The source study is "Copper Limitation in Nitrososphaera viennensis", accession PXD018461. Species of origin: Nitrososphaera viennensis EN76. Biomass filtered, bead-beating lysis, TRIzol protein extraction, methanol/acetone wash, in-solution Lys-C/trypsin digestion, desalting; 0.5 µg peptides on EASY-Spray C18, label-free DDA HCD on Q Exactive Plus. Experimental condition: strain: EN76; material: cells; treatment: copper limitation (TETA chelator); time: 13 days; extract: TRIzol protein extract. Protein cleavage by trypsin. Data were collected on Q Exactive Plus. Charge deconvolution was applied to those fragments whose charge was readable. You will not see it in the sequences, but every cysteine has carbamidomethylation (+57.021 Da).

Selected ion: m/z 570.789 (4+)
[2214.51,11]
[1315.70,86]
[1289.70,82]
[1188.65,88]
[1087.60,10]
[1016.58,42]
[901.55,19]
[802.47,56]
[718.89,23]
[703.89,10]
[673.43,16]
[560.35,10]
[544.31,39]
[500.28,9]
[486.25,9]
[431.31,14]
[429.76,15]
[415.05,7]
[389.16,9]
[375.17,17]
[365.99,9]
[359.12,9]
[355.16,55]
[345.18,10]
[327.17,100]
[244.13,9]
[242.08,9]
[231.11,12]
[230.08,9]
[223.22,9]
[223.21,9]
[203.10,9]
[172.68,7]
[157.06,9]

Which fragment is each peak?
mz,ion
431.31,y3 +KRK
560.35,y4 +E
673.43,y5 +L
802.47,y6 +E
901.55,y7 +V
1016.58,y8 +D
1087.60,y9 +A
544.31,y9^2
1188.65,y10 +T
1289.70,y11 +T
718.89,y12^2 +F
486.25,b5
500.28,y8-NH3^2
355.16,b4-H2O
203.10,internal TT
230.08,internal DN
244.13,internal SGV
359.12,internal DNE
389.16,internal TTAD

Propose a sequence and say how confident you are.
ESGVLDNEFTTADVELEKRK (99%)

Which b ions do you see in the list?
b5.

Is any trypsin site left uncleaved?
The count is 2, after K18 and R19.